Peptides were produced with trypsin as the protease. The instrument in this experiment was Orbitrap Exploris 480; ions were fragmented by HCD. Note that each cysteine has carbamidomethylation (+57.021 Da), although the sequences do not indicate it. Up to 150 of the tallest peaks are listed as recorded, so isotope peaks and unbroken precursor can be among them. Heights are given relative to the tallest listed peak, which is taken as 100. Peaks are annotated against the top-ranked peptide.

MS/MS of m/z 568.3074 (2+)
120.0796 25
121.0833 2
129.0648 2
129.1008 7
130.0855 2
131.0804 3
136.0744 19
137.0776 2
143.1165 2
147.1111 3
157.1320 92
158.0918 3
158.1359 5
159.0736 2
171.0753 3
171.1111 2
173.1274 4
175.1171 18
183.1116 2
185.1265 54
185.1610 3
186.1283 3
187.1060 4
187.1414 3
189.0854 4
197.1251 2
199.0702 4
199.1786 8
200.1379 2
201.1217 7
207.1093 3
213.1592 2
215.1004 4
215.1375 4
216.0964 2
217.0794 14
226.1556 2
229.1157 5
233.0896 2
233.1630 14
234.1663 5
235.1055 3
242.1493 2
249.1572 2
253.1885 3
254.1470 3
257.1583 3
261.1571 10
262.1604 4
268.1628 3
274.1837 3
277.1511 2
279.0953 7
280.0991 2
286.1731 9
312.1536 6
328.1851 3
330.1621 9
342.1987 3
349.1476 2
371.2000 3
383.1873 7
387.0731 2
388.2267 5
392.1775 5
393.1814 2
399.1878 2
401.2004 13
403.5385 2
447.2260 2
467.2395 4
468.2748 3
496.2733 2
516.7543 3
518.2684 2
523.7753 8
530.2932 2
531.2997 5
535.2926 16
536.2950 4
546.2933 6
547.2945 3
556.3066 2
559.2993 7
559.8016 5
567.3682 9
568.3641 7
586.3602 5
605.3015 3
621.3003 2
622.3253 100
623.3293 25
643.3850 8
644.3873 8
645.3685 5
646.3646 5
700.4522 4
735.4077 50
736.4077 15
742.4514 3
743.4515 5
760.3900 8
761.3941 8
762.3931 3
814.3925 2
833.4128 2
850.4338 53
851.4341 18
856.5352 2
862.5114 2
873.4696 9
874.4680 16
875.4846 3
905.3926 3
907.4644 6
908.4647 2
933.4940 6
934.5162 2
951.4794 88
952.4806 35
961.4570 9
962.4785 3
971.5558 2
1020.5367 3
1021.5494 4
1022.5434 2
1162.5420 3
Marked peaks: 120.0796: F immonium; 121.0833: F immonium+i; 157.1320: a_2; 158.0918: y_1-NH3; 158.1359: a_2+i; 173.1274: int(IS-CO); 175.1171: y_1; 183.1116: int(IS-H2O); 185.1265: b_2; 186.1283: b_2+i; 187.1414: int(LT-CO); 189.0854: int(TD-CO); 197.1251: int(LT-H2O); 199.0702: int(TD-H2O); 201.1217: int(IS); 207.1093: int(SF-CO); 215.1375: int(LT); 217.0794: int(TD); 229.1157: int(DI); 235.1055: int(SF); 257.1583: y_2-NH3; 268.1628: b_3-H2O; 274.1837: y_2; 286.1731: b_3; 312.1536: int(LTD-H2O); 330.1621: int(LTD); 349.1476: int(SFN); 371.2000: y_3-NH3; 383.1873: b_4-H2O; 388.2267: y_3; 401.2004: b_4; 467.2395: y_8-H2O²⁺; 496.2733: b_5-H2O; 518.2684: y_4-NH3; 523.7753: y_9-H2O²⁺; 535.2926: y_4; 536.2950: y_4+i; 559.2993: precursor-H2O²⁺; 559.8016: precursor-H2O²⁺+i; 605.3015: y_5-NH3; 622.3253: y_5; 623.3293: y_5+i; 735.4077: y_6; 736.4077: y_6+i; 833.4128: y_7-NH3; 850.4338: y_7; 851.4341: y_7+i; 951.4794: y_8; 952.4806: y_8+i
Suggested sequence: ALTDISFNVR
Certainty: almost certain
Mods: none
Monoisotopic mass: 1134.6033 Da
Intensity explained: 69%
Bond coverage: 8 of 9
Observed mass: 1134.600 Da